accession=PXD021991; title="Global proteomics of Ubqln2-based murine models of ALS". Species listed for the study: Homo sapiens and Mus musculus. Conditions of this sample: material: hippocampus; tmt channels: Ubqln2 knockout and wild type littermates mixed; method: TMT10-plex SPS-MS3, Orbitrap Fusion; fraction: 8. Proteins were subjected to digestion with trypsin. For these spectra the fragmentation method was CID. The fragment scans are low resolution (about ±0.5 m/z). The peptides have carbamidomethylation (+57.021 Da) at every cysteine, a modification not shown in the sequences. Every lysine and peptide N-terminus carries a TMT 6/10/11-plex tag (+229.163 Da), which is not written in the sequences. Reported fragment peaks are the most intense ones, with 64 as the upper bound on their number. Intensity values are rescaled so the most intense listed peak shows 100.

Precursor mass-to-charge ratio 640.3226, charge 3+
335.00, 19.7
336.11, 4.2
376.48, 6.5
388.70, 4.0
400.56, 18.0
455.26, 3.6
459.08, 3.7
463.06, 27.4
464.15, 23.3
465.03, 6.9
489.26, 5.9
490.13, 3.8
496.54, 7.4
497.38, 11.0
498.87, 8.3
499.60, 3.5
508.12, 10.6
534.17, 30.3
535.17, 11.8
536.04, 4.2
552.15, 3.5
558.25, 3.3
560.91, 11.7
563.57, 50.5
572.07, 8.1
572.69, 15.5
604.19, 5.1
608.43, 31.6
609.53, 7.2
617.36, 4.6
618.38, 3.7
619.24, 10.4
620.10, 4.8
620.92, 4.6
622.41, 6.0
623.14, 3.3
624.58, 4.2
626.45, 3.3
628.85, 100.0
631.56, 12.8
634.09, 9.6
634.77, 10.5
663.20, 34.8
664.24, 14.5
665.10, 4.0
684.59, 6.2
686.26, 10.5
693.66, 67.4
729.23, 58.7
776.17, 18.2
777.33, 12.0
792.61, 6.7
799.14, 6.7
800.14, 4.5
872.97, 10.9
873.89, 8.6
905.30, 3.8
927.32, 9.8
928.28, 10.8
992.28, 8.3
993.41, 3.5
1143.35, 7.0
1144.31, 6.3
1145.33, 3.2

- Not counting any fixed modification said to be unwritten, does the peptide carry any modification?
  Modifications to report: none.

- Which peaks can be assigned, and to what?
  335.00 → y2
388.70 → y6²⁺
463.06 → y3
496.54 → y8²⁺
498.87 → b7-H2O²⁺
508.12 → b7²⁺
534.17 → y4
535.17 → y4 iso1
560.91 → y9²⁺
572.69 → b8²⁺
608.43 → y10-H2O²⁺
617.36 → y10²⁺
628.85 → b9²⁺
663.20 → y5
664.24 → y5 iso1
686.26 → b4
693.66 → b10²⁺
729.23 → b11²⁺
776.17 → y6
872.97 → b13²⁺
905.30 → y7
927.32 → b6
992.28 → y8
993.41 → y8 iso1
1143.35 → b8
1144.31 → b8 iso1

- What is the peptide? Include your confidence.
  VNQDLQSELEAQCR
Confidence in the match: 99%

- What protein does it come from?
  Myosin phosphatase Rho-interacting protein (Q8C8T6, Mus musculus), residues 701 to 714; the same sequence is also encoded elsewhere (other genes: 1).

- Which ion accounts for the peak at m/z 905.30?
  m/z 905.30 is assigned as y7, that is, the last 7 residues (ELEAQCR), charge 1+.